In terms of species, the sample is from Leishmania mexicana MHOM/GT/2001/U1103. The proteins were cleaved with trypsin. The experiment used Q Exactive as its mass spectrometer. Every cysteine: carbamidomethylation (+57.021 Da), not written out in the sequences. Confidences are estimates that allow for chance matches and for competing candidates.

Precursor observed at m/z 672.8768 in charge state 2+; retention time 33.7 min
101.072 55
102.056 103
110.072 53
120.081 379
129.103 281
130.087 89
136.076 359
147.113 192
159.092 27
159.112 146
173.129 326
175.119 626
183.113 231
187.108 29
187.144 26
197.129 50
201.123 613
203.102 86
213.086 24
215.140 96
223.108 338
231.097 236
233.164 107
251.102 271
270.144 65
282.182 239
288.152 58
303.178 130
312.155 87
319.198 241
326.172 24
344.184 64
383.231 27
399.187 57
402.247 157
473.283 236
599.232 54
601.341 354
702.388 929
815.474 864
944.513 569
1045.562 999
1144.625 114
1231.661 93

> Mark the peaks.
y1 +R	175.119
y2 +Q	303.178
y3 +V	402.247
y4 +A	473.283
y5 +Q	601.341
y6 +T	702.388
y7 +L	815.474
y8 +E	944.513
y9 +T	1045.562
y10 +V	1144.625
y11 +S	1231.661
b2 +LS	201.123
b2-H2O	183.113
b3-H2O	282.182
b4-H2O	383.231
a2	173.129
int(SV-CO)	159.112
int(SV)	187.108
int(LT-CO)	187.144
int(LT-H2O)	197.129
int(TE-CO)	203.102
int(TE-H2O)	213.086
int(LT)	215.140
int(TE)	231.097
int(TEL-H2O)	326.172
int(TEL)	344.184
imm Q	101.072
imm E	102.056

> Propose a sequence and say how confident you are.
LSVTELTQAVQR, firm